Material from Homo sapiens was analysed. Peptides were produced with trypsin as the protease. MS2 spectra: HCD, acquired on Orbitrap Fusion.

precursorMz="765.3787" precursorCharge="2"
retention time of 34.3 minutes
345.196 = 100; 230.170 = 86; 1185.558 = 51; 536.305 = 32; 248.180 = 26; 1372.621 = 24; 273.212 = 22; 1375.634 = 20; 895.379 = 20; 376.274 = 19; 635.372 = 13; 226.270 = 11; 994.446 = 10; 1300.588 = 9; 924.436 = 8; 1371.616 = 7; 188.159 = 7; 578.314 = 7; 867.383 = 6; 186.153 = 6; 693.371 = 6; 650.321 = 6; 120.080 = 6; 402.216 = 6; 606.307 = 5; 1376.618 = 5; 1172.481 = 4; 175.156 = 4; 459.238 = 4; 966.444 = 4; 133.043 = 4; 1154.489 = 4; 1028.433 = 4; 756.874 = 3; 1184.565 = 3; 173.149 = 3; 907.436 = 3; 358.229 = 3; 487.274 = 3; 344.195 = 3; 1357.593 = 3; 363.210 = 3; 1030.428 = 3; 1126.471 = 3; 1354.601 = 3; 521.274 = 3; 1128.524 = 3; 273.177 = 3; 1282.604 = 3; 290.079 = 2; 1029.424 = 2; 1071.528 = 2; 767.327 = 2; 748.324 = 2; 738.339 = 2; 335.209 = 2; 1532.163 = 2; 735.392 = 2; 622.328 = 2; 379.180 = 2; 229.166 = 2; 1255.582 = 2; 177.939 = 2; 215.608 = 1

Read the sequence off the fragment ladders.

The uncharged mass of the precursor at m/z 765.3787 (2+) is 1528.743 Da.

y series, read from the C-terminus, starting from water plus a proton (19.018):
y1 376.274: +357.256 = K(+229.16)
y2 536.305: +160.031 = C(+57.02)
y3 635.372: +99.067 = V
y5 924.436: +289.064 = a gap that could be C(+57.02) + E
y7 1128.524: +204.088 = a gap that could be F + G
y8 1185.558: +57.034 = G
Taking the last y ion from MH+ leaves 344.19 = D with the terminal +229.16

b series from the N-terminal end, starting value H+ (1.007):
b1 345.196: +344.189 = D with the terminal +229.16
b2 402.216: +57.020 = G
b3 459.238: +57.022 = G
b4 606.307: +147.069 = F
b6 895.379: +289.072 = a gap that could be C(+57.02) + E
b7 994.446: +99.067 = V
b8 1154.489: +160.043 = C(+57.02)
Difference between MH+ less water and the last b ion: 357.25 = K(+229.16)

Combined: [+229.1629]-DGGF[289.072]VC[+57.0215]K[+229.1629]. These steps give only the mass of each gap.

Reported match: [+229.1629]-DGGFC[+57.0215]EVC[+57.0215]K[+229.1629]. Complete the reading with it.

The gap of 289.072 is C[+57.0215]E, calculated 289.073.
Whole peptide: calculated 1528.742 Da, measured 1528.743.

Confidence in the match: very high
Assignments: 120.080 Imm-F, 133.043 Imm-C(cam), 230.170 whole tag, 290.079 int C[+57.0215]E, 345.196 b1+, 376.274 y1+, 402.216 b2+, 459.238 b3+, 536.305 y2+, 578.314 a4+, 606.307 b4+, 635.372 y3+, 748.324 b5-H2O+, 867.383 a6+, 895.379 b6+, 924.436 y5+, 994.446 b7+, 1128.524 y7+, 1154.489 b8+, 1185.558 y8+